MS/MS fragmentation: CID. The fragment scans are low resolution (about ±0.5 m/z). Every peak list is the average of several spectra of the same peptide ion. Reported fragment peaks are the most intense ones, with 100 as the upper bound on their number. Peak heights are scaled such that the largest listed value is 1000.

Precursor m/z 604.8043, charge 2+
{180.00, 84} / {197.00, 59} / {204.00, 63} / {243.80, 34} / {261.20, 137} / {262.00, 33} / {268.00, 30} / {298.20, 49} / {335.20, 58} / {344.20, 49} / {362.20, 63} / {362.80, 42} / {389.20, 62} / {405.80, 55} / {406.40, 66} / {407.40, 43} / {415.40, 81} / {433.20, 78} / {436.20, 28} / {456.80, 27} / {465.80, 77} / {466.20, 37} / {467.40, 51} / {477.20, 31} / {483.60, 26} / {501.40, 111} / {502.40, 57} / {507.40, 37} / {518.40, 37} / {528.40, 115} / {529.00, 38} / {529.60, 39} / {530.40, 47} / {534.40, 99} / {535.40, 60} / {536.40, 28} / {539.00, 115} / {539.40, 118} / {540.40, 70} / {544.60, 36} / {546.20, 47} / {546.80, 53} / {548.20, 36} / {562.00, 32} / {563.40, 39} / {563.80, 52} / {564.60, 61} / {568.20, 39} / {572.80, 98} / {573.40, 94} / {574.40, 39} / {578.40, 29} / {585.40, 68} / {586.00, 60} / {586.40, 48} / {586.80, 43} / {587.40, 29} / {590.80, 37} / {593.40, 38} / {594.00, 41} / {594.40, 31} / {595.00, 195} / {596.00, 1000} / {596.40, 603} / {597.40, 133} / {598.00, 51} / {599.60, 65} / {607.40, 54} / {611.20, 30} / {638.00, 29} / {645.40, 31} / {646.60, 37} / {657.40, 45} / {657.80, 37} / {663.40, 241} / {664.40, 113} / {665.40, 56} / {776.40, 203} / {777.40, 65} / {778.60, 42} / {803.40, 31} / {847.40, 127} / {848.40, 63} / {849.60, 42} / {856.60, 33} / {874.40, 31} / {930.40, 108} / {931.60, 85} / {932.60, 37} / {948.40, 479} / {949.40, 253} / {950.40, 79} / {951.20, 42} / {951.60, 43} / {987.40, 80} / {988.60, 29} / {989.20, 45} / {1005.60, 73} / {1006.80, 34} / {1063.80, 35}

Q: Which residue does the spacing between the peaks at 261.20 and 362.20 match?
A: Between the peaks lies a gap of 101.00, matching threonine (T), for which the residue mass is 101.05.

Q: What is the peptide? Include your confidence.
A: {"IM[Oxidation]TAIEQAMGK": 0.99}

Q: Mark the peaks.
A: 204.00 y2 | 261.20 b2 | 335.20 y3 | 344.20 b3-H2O | 362.20 b3 | 415.40 b4-H2O or y8-H2O²⁺ | 433.20 b4 | 528.40 b5-H2O | 534.40 y5 | 539.40 y10-H2O²⁺ | 546.20 b5 | 596.00 precursor-H2O²⁺ | 645.40 y6-H2O | 657.40 b6-H2O | 663.40 y6 | 664.40 y6 iso1 | 776.40 y7 | 777.40 y7 iso1 | 803.40 b7 | 847.40 y8 | 848.40 y8 iso1 | 874.40 b8 | 930.40 y9-H2O | 948.40 y9 | 949.40 y9 iso1 | 987.40 b9-H2O | 1005.60 b9

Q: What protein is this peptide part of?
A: Selenoprotein W (selenow, Q568W0), residues 76 to 86.